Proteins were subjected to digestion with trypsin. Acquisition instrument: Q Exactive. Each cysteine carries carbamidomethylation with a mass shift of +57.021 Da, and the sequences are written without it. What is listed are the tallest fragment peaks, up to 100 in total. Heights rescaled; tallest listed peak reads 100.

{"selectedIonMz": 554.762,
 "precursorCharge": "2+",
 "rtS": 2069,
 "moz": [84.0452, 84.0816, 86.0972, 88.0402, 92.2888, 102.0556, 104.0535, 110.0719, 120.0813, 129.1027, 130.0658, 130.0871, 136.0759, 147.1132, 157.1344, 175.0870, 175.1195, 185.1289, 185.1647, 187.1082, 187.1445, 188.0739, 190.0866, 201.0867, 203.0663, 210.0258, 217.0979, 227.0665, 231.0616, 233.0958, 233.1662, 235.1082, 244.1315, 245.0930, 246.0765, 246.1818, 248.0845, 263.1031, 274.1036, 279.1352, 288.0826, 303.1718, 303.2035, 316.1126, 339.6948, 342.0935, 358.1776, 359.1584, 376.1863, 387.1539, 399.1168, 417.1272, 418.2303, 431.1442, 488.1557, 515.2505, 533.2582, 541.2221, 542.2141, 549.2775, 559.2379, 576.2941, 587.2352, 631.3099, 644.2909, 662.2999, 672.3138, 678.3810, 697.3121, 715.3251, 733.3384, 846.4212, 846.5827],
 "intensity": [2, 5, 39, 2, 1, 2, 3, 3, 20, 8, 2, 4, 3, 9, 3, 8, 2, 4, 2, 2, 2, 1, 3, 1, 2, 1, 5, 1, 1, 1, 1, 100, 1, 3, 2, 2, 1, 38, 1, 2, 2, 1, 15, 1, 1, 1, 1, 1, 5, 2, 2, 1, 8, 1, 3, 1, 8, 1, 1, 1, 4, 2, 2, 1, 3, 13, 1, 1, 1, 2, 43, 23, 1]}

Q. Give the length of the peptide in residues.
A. Peptide length = 10 residues.

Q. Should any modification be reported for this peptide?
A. Yes, report deamidation on N7.

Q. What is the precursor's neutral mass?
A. Applying (m/z − 1.00728) × 2 yields 1107.509 Da.

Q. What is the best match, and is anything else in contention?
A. {"DFLAEDN(deam)GVK": 0.99}

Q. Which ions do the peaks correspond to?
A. 147.11 -> y1 | 246.18 -> y2 | 303.20 -> y3 | 418.23 -> y4 | 533.26 -> y5 | 662.30 -> y6 | 733.34 -> y7 | 846.42 -> y8 | 263.10 -> b2 | 376.19 -> b3 | 129.10 -> y1-H2O | 130.09 -> y1-NH3 | 515.25 -> y5-H2O | 644.29 -> y6-H2O | 715.33 -> y7-H2O | 245.09 -> b2-H2O | 358.18 -> b3-H2O | 88.04 -> a1 | 235.11 -> a2 | 157.13 -> LA-CO internal | 185.13 -> LA internal | 201.09 -> AE internal | 203.07 -> DN(deam)-CO internal | 231.06 -> DN(deam) internal | 288.08 -> DN(deam)G internal | 316.11 -> AED internal | 387.15 -> DN(deam)GV internal | 417.13 -> EDN(deam)G internal | 431.14 -> AEDN(deam) internal | 84.05 -> imm. E-H2O | 84.08 -> imm. K-NH3 | 86.10 -> imm. L/I | 102.06 -> imm. E | 120.08 -> imm. F

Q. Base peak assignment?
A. Ion: a2. m/z: 235.1082. Corresponds to the first 2 residues (DF), charge 1+, minus CO.

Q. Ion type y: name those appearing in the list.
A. y1, y2, y3, y4, y5, y6, y7 and y8.

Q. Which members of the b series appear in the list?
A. b2 and b3.